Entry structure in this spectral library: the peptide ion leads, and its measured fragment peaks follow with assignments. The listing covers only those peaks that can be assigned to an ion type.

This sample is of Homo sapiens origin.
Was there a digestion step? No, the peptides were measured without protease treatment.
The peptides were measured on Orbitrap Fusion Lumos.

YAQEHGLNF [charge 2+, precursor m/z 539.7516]
<pre>
913.414 ... 24 = b8
844.396 ... 6 = y7
827.374 ... 11 = y7-NH3
799.368 ... 25 = b7
771.377 ... 100 = a7
686.289 ... 10 = b6
587.294 ... 9 = y5
263.102 ... 4 = y2-NH3
235.107 ... 16 = b2
207.113 ... 35 = a2
166.086 ... 19 = y1
136.076 ... 80 = immonium Y
120.081 ... 53 = immonium F
</pre>
Chance of being right: 0.99

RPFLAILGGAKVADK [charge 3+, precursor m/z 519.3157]
<pre>
1555.928 ... 100 = precursor
858.502 ... 41 = y9
745.419 ... 55 = y8
727.406 ... 5 = y8-H2O
705.417 ... 4 = b14²⁺
698.435 ... 68 = b6
688.397 ... 5 = y7
670.440 ... 12 = a6
585.350 ... 64 = b5
514.311 ... 13 = b4
432.246 ... 4 = y4
373.212 ... 4 = y8²⁺
147.113 ... 3 = y1
129.102 ... 22 = y1-H2O
120.081 ... 21 = immonium F
</pre>
Chance of being right: 0.99